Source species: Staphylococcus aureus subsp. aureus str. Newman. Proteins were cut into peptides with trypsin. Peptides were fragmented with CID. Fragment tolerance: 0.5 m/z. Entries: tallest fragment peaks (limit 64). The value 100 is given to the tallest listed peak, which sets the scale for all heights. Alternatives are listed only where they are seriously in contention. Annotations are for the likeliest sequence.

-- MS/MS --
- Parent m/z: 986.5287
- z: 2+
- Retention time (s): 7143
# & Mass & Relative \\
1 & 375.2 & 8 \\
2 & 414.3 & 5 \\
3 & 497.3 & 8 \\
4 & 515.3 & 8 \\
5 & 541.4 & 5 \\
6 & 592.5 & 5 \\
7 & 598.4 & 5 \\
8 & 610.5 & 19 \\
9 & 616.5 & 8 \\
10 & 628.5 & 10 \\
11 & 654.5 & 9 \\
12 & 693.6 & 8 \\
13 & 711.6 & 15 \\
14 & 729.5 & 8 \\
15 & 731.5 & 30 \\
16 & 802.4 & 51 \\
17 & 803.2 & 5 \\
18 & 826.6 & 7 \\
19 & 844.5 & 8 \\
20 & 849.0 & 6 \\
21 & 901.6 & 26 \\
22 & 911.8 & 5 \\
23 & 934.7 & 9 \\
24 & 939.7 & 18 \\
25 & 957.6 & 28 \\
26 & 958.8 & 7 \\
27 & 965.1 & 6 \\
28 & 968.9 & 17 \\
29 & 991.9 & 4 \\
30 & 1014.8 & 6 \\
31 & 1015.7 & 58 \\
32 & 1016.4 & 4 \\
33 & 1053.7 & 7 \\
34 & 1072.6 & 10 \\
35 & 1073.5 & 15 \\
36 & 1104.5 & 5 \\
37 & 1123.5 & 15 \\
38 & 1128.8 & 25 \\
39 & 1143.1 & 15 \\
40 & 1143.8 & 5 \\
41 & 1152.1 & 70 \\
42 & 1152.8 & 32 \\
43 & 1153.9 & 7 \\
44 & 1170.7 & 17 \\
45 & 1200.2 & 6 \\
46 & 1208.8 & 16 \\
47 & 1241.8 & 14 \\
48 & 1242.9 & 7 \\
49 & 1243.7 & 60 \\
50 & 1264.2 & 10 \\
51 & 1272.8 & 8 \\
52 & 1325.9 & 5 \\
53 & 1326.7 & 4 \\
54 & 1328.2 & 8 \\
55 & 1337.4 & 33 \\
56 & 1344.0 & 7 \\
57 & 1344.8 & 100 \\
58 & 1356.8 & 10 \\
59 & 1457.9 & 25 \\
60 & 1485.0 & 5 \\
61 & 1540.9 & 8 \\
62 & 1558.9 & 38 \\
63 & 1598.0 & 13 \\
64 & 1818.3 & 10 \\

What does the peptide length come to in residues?
Its length is 19 residues.

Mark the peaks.
y3 +GYK[Label:13C(6)15N(2)] 375.2; y5 +QL 616.5; y6 +D 731.5; y7 +A 802.4; y8 +V 901.6; y9 +N 1015.7; y10 +I 1128.8; y11 +D 1243.7; y12 +T 1344.8; y13 +L 1457.9; y14 +T 1558.9; b5 414.3; b6 +T 515.3; b7 +L 628.5; b8 +T 729.5; b9 +D 844.5; b10 +I 957.6; b12 +NV 1170.7; b13 +A 1241.8; b14 +D 1356.8; b15 +Q 1485.0; b16 +L 1598.0; y5-H2O 598.4; y14-H2O 1540.9; y16-H2O++ 849.0; b6-H2O 497.3; b7-H2O 610.5; b8-H2O 711.6; b9-H2O 826.6; b10-H2O 939.7; b11-H2O 1053.7; y7 isotope 803.2; b13 isotope 1242.9

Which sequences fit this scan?
GISGVTLTDINVADQLGYK[Label:13C(6)15N(2)] (almost certain)